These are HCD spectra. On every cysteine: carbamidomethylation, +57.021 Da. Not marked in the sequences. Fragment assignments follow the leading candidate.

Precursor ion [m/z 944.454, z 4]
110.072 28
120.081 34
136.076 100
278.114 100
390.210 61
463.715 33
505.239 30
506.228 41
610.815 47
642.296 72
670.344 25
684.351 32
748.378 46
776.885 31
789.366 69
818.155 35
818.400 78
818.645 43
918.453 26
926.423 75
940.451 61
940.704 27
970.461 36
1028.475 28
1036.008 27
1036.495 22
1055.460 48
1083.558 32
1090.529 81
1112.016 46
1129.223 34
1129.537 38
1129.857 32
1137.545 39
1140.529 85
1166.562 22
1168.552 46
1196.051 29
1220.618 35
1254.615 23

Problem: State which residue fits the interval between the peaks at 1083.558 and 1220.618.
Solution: The step is 137.060; histidine (H) has residue mass 137.059 and matches it.

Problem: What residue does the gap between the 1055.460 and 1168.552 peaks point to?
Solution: Observed difference: 113.092. Matching residue: leucine or isoleucine (L/I). Residue mass: 113.084.

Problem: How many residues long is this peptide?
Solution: 32 amino acid residues.

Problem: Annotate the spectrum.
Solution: 390.21: y_3, 505.24: y_4, 642.30: y_5, 789.37: y_6, 926.42: y_7, 463.72: y_7++, 1055.46: y_8, 1168.55: y_9, 970.46: y_16++, 1112.02: y_19++, 1140.53: y_20++, 1090.53: y_28+++, 1166.56: y_30+++, 278.11: b_2, 506.23: b_4, 1083.56: b_9, 1220.62: b_10, 610.82: b_10++, 684.35: b_11++, 748.38: b_12++, 776.89: b_13++, 918.45: b_16++, 1137.55: b_20++, 1196.05: y_21-NH3++, 110.07: imm. H, 120.08: imm. F, 136.08: imm. Y

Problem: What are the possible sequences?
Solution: YNLDPQRPVHFQGPADSFFGYAVLEHFHDNTR
Est. probability: 0.99

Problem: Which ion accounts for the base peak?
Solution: m/z 136.076 = imm. Y; the immonium ion of tyrosine.

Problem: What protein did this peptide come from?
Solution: Integrin alpha-9 (ITGA9, Q13797), residues 30 to 61.